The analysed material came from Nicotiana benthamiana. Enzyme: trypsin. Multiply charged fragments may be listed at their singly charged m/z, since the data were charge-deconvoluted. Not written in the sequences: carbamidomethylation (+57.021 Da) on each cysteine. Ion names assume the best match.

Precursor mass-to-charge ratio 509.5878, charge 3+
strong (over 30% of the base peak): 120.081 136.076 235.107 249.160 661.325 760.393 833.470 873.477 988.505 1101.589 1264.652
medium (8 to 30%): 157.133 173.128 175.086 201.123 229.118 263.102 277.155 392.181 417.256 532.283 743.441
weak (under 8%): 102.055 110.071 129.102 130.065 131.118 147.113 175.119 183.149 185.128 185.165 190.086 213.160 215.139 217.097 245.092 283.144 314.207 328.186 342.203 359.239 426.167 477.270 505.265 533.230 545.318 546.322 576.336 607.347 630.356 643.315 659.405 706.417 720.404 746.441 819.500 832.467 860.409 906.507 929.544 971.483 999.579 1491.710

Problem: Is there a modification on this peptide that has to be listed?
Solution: Modifications to report: none.

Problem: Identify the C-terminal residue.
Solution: K = lysine.

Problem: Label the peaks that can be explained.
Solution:
  102.055 immonium E
  120.081 immonium F
  129.102 y_1-H2O
  136.076 immonium Y
  147.113 y_1
  185.165 internal-LV-CO
  201.123 internal-LD-CO
  213.160 internal-LV
  229.118 internal-LD
  235.107 a_2
  245.092 b_2-H2O
  249.160 internal-YL-CO
  263.102 b_2
  277.155 internal-YL
  328.186 internal-DLV
  342.203 internal-LDL
  392.181 internal-YLD
  417.256 y_3
  426.167 b_3
  505.265 internal-YLDL
  532.283 y_4
  643.315 y_5-H2O
  661.325 y_5
  760.393 y_6
  873.477 y_7
  971.483 y_8-NH3
  988.505 y_8
  1101.589 y_9
  1264.652 y_10

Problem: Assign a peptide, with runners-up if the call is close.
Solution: DFYLDLVEDNRK - secure

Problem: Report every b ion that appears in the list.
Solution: b2 and b3.

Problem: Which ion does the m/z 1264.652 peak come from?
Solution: The m/z 1264.652 peak is y_10, meaning the last 10 residues (YLDLVEDNRK), charge 1+.

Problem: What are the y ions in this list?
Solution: y1, y3, y4, y5, y6, y7, y8, y9 and y10.